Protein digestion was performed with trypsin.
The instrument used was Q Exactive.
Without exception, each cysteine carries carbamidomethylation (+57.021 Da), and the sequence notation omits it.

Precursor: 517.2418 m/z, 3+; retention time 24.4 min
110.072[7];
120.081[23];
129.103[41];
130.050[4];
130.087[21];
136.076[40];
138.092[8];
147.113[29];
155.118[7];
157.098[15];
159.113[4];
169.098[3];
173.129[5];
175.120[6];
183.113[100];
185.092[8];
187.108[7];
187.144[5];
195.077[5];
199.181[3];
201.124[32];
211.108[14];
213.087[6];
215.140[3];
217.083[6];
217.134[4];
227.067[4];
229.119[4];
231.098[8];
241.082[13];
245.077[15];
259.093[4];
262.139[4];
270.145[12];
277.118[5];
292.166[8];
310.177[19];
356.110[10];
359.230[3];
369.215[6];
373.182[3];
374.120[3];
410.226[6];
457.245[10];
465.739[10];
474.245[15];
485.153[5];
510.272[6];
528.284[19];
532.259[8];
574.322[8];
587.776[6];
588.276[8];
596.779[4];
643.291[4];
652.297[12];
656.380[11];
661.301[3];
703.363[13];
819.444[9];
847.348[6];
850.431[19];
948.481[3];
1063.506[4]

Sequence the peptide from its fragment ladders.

The 3+ precursor ion, m/z 517.2418, has neutral mass 1548.704 Da.

From the C-terminus, the y series, with water plus one proton (19.018) as its origin:
y1 147.113: +128.095 = K
y2 310.177: +163.064 = Y
y3 457.245: +147.068 = F
y4 528.284: +71.039 = A
y5 656.380: +128.096 = K
y6 819.444: +163.064 = Y
y7 948.481: +129.037 = E
y8 1063.506: +115.025 = D
Interval from the last y ion to the full peptide (MH+): 486.20 = a gap, left open

Result: (486.20 Da)DEYKAFYK, incomplete where a mass is shown.

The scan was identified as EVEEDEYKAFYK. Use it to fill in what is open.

486.20 Da is EVEE, whose residues add up to 486.196.
The peptide's calculated mass is 1548.698 Da.

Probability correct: 0.99
Peak assignments: 129.103: y1-H2O | 136.076: Imm-Y | 201.124: a2 | 147.113: y1 | 120.081: Imm-F | 130.087: y1-NH3 | 528.284: y4 | 310.177: y2 | 245.077: ED internal | 211.108: b2-H2O | 241.082: EE-H2O internal | 652.297: y10-H2O++ | 656.380: y5 | 457.245: y3 | 465.739: y7-H2O++ | 356.110: EED-H2O internal | 819.444: y6 | 292.166: y2-H2O | 588.276: y9-NH3++ | 532.259: y8++ | 231.098: EE-CO internal | 587.776: y9-H2O++ | 510.272: y4-H2O | 410.226: y6++ | 217.083: ED-CO internal | 229.119: b2 | 259.093: EE internal | 1063.506: y8 | 227.067: ED-H2O internal | 596.779: y9++ | 374.120: EED internal | 661.301: y10++ | 948.481: y7